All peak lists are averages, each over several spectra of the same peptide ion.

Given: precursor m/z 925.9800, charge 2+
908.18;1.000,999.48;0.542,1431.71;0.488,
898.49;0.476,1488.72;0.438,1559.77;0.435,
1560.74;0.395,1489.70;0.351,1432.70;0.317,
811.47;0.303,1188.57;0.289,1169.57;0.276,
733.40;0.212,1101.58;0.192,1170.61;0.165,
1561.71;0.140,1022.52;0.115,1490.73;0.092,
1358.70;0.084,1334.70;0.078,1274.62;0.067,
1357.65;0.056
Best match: (itraq4)-FAGPFSTTSFSTNAK(itraq4)
Confidence in the match: secure
PTMs: an iTRAQ 4-plex tag on the N-terminus and an iTRAQ 4-plex tag on K15 | Backbone bonds with an ion: 8 of 14 | Protein: Probable plastid-lipid-associated protein 1, chloroplastic (PAP1, O81439) | Organism: Arabidopsis thaliana | Stretches of unproven order: F5-T7, F10-S11, T12-K15
Peak annotations:
908.18;1.000 ?,999.48;0.542 y8,1431.71;0.488 y12,
898.49;0.476 y7,1488.72;0.438 y13,1559.77;0.435 y14,
1560.74;0.395 ?,1489.70;0.351 ?,1432.70;0.317 y12 iso1,
811.47;0.303 y6,1188.57;0.289 ?,1169.57;0.276 b10-H2O or y10-H2O,
733.40;0.212 b6-H2O,1101.58;0.192 ?,1170.61;0.165 ?,
1561.71;0.140 ?,1022.52;0.115 b9-H2O,1490.73;0.092 ?,
1358.70;0.084 ?,1334.70;0.078 y11,1274.62;0.067 b11,
1357.65;0.056 b12-H2O

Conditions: Sample source (organism): Arabidopsis thaliana. Fragmentation | CID. The fragment scans are low resolution (about ±0.5 m/z).